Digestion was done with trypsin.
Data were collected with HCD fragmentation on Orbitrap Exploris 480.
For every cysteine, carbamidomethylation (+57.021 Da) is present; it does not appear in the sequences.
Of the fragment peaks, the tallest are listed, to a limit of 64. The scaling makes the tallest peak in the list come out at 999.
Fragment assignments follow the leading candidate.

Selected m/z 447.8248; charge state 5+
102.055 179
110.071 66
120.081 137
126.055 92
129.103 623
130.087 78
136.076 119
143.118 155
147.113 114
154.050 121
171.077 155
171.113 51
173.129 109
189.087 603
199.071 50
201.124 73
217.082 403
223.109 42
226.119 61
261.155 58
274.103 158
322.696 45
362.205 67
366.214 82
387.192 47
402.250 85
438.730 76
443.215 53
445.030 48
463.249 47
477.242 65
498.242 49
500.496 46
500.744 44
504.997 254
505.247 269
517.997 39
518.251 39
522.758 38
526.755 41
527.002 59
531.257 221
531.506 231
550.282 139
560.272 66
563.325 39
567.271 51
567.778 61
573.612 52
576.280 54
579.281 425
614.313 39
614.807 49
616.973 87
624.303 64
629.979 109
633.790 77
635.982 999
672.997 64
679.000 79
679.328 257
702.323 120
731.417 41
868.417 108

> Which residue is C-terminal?
Lysine, symbol K.

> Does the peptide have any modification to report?
The answer is no.

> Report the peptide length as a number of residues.
Length: 20 residues.

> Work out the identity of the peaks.
102.055 [immonium E]; 110.071 [immonium H]; 120.081 [immonium F]; 129.103 [y1-H2O]; 130.087 [y1-NH3]; 143.118 [int(GL-CO)]; 147.113 [y1]; 171.077 [int(ST-H2O)]; 171.113 [int(GL)]; 173.129 [a2]; 189.087 [int(ST)]; 199.071 [int(SE-H2O)]; 201.124 [b2]; 217.082 [int(SE)]; 261.155 [y2]; 274.103 [int(SEG)]; 362.205 [y3]; 387.192 [b4]; 438.730 [y8-H2O^2+]; 463.249 [y4]; 550.282 [y5]; 560.272 [y14^3+]; 567.271 [y10-H2O^2+]; 567.778 [y10-H2O^2+ isotope]; 576.280 [y10^2+]; 579.281 [y15^3+]; 616.973 [y16^3+]; 633.790 [y11^2+]; 635.982 [y17^3+]; 679.000 [y18^3+]; 679.328 [y6]; 702.323 [y12^2+]; 868.417 [y15^2+]

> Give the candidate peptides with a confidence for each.
LSEGLGFKHDQESKESTTNK - 99%

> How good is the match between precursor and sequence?
Theory gives m/z 447.8236; the error is then +2.7 ppm.

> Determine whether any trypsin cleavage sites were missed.
2 in total, after K8 and K14.

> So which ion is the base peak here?
The annotation at m/z 635.982 is y17^3+, which stands for the last 17 residues (GLGFKHDQESKESTTNK), charge 3+.